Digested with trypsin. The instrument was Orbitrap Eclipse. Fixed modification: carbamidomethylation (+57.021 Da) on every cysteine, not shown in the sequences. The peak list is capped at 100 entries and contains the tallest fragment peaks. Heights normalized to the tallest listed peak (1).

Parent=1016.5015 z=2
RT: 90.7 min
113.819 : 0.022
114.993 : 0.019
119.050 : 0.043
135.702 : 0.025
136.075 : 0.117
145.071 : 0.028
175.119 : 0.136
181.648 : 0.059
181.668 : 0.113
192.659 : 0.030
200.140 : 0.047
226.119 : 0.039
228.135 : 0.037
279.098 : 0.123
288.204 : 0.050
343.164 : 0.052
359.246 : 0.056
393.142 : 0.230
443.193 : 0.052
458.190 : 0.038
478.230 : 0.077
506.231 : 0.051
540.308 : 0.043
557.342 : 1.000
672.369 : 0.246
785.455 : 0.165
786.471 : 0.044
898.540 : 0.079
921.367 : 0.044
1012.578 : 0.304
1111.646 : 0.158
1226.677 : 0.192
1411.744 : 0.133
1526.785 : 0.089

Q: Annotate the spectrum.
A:
* 175.119 = y1 +R
* 288.204 = y2 +I
* 359.246 = y3 +A
* 557.342 = y5 +PT
* 672.369 = y6 +D
* 785.455 = y7 +I
* 898.540 = y8 +I
* 1012.578 = y9 +N
* 1111.646 = y10 +V
* 1226.677 = y11 +D
* 1411.744 = y13 +GQ
* 1526.785 = y14 +D
* 279.098 = b2 +YD
* 393.142 = b3 +N
* 506.231 = b4 +I
* 921.367 = b8
* 478.230 = a4
* 200.140 = int NI-CO
* 228.135 = int NI
* 343.164 = int DNI
* 458.190 = int DNID
* 136.075 = immonium Y

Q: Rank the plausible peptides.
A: YDNIDGQDVNIIDPTAIR
Assignment confidence: confident, 99%
Next best: n/a

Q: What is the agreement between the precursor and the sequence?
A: The expected m/z is 1016.5027, making the error -1.2 ppm.

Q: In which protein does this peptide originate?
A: Possible conserved protein CpsA (cpsA, O06347), residues 335 to 352.